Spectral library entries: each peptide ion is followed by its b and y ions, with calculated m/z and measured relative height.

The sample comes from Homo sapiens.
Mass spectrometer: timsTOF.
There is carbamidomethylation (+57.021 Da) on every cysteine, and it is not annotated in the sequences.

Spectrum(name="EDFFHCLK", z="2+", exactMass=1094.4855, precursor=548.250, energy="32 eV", mz_values=[392.145, 420.228, 557.286, 676.273, 704.355, 836.303, 851.423, 966.450], intensity_values=[100, 88, 89, 54, 52, 11, 54, 35], annotation=["b3+", "y3+", "y4+", "b5+", "y5+", "b6+", "y6+", "y7+"])

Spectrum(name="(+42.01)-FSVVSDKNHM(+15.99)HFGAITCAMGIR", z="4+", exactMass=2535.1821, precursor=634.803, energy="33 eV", mz_values=[288.203, 345.224, 476.265, 547.302, 562.287, 667.329, 707.333, 808.370, 808.380, 809.376, 866.397, 921.464, 1049.523, 1056.511], intensity_values=[87, 37, 68, 83, 55, 58, 50, 66, 71, 89, 11, 100, 44, 27], annotation=["y2+", "y3+", "y4+", "y5+", "b5+", "y12++", "y6+", "b14++", "y7+", "y14++", "y15++", "y8+", "y10+", "b9+"])

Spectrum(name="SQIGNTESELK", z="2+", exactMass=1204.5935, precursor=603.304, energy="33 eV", mz_values=[216.098, 329.182, 389.239, 605.314, 706.362, 820.405, 877.426, 990.510], intensity_values=[98, 57, 55, 86, 7, 36, 100, 35], annotation=["b2+", "b3+", "y3+", "y5+", "y6+", "y7+", "y8+", "y9+"])

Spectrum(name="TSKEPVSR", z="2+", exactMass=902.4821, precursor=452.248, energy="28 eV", mz_values=[317.182, 361.219, 446.225, 458.272, 543.277, 587.315, 715.410, 729.378, 802.442], intensity_values=[13, 17, 66, 100, 19, 66, 27, 16, 14], annotation=["b3+", "y3+", "b4+", "y4+", "b5+", "y5+", "y6+", "b7+", "y7+"])

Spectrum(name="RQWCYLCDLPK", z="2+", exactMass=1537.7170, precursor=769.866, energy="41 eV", mz_values=[244.166, 285.167, 357.250, 472.277, 632.307, 794.340, 908.455, 1182.482], intensity_values=[75, 100, 32, 79, 77, 16, 38, 18], annotation=["y2+", "b2+", "y3+", "y4+", "y5+", "b5+", "y7+", "b8+"])

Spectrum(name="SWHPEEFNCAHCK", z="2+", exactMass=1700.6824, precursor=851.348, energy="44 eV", mz_values=[411.178, 444.202, 508.230, 675.270, 789.313, 913.384, 936.381, 1194.467, 1291.519, 1395.553, 1555.584], intensity_values=[100, 46, 54, 67, 27, 26, 33, 34, 41, 13, 15], annotation=["b3+", "y3+", "b4+", "y5+", "y6+", "b7+", "y7+", "y9+", "y10+", "b11+", "b12+"])

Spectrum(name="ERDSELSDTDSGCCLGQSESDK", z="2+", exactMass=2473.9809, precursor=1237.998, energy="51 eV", mz_values=[565.246, 750.326, 932.396, 1033.443, 1148.470, 1240.493, 1543.600], intensity_values=[100, 55, 57, 58, 34, 52, 30], annotation=["y5+", "y7+", "b8+", "b9+", "b10+", "y11+", "y14+"])